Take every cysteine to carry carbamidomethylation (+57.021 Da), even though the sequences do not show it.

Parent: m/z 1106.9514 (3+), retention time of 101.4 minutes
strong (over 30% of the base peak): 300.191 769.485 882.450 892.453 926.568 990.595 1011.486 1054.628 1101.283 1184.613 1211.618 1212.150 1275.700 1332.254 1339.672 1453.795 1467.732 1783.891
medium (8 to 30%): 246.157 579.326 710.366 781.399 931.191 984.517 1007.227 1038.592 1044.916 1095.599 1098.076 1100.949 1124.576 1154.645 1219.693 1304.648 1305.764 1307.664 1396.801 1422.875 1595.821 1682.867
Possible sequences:
1. SVLLDKIKNLQVALTSKQQSLETAMSFVAR [almost certain, 99%]
Modified residues: none; Monoisotopic mass: 3317.8381 Da; Error: -1.7 ppm; Intensity explained: 81%; Bonds covered: 21 of 29; Protein's organism: Homo sapiens; Precursor neutral mass: 3317.832 Da; Stretches of unproven order: S1-V2, D5-K6, K8-L10, Q11-V12, S26-V28, A29-R30
Annotated peaks:
ion	m/z
precursor-NH3^3	1101.283
y13	1467.732
y11	1211.618
y12	1339.672
y9	1011.486
y23^2	1275.700
y8	882.450
b7	769.485
b3	300.191
y24^2	1332.254
b18^2	990.595
b19^2	1054.628
b17^2	926.568
y16	1783.891
y26^2	1453.795
y16^2	892.453
y28^3	1044.916
y10	1124.576
precursor-H2O^3	1100.949
y15	1682.867
y20^2	1098.076
y18^2	984.517
y5	579.326
y14	1595.821
y6	710.366
y7	781.399
y27^3	1007.227
y2	246.157
b13	1422.875

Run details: Sample origin: Homo sapiens. Recorded for this sample: material: lung tissue; clinical group: adjacent non-malignant lung tissue; method: nanoLC-MS/MS, Q Exactive Plus, data-dependent, label-free. The digestion used trypsin. How were the ions fragmented? By HCD.